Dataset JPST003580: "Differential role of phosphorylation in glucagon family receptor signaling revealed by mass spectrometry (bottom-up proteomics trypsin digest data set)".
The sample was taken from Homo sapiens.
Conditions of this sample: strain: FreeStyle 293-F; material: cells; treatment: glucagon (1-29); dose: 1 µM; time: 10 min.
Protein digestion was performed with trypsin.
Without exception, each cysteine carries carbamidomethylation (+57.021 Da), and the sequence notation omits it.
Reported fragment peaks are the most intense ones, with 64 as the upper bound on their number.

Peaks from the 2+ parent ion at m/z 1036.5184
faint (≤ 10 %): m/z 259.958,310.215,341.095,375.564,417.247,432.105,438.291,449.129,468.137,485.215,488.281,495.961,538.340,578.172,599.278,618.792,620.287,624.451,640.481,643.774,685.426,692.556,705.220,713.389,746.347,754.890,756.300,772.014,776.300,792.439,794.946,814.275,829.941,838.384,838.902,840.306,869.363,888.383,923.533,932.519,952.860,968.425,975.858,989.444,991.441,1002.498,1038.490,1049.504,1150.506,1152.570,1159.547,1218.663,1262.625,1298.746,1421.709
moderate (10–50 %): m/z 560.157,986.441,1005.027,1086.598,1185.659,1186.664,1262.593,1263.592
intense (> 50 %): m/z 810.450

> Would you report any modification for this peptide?
No modifications to list.

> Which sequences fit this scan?
ECCQPVLVYIPPQAELR
Conf.: very high

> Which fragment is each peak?
| m/z | ion |
|---|---|
| 417.247 | y3 |
| 488.281 | y4 |
| 713.389 | y6 |
| 810.450 | y7 |
| 923.533 | y8 |
| 1086.598 | y9 |
| 1185.659 | y10 |
| 1298.746 | y11 |
| 578.172 | b4 |
| 986.441 | b8 |
| 1262.593 | b10 |
| 792.439 | y7-H2O |
| 432.105 | b3-H2O |
| 560.157 | b4-H2O |
| 869.363 | b7-H2O |
| 968.425 | b8-H2O |
| 310.215 | int(PVL) |
| 449.129 | int(CCQ) |
| 485.215 | int(CQPV) |
| 685.426 | int(PVLVYI) |
| 1186.664 | y10 13C |
| 1263.592 | b10 13C |

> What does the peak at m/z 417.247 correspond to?
Assignment for m/z 417.247: y3, i.e. the last 3 residues (ELR), charge 1+.

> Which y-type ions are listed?
y3, y4, y6, y7, y8, y9, y10 and y11.